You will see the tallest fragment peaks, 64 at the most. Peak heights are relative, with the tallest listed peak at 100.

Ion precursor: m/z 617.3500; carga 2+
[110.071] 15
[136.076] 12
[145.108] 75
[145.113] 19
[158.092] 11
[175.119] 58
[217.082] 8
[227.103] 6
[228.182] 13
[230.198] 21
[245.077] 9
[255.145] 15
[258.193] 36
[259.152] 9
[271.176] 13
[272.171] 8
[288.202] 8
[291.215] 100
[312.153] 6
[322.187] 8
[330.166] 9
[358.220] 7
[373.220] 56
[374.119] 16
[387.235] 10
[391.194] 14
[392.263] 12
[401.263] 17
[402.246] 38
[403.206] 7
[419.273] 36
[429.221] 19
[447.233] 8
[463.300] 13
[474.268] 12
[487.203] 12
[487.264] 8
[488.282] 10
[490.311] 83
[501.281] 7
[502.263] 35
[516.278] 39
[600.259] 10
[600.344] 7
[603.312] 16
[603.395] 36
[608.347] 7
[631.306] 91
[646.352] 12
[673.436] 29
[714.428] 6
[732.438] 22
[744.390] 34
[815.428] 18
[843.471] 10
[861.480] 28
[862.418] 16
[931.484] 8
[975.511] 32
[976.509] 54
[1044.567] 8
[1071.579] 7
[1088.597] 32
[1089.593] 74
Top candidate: (itraq4)-LDEEIAQK(itraq4)
Match confidence: firm, 99%
Modified residues: an iTRAQ 4-plex tag on the N-terminus and an iTRAQ 4-plex tag on K8 | Monoisotopic mass: 1232.6856 Da | Precursor error: -0.1 ppm | Cleavages seen: 7 of 7 | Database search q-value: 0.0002 | Protein: Myosin-11 (Myh11, O08638) | Residues: 1099-1106 | Neutral mass: 1232.685 Da
What each peak is: 291.215: y1; 419.273: y2; 490.311: y3; 603.395: y4; 732.438: y5; 861.480: y6; 976.509: y7; 258.193: b1; 373.220: b2; 502.263: b3; 631.306: b4; 744.390: b5; 815.428: b6; 401.263: y2-H2O; 402.246: y2-NH3; 714.428: y5-H2O; 843.471: y6-H2O; 230.198: a1; 474.268: a3; 603.312: a4; 608.347: parent-H2O++; 217.082: int(DE-CO); 245.077: int(DE); 374.119: int(DEE); 487.203: int(DEEI); 145.108: intact tag

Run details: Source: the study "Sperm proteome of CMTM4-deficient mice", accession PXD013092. Sample from Mus musculus. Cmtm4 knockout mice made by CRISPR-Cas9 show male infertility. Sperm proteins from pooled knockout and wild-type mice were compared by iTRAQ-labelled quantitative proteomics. Sample details: material: sperm; itraq mix: Cmtm4 knockout and wild type. Proteins were cut into peptides with trypsin. Data acquired on Q Exactive.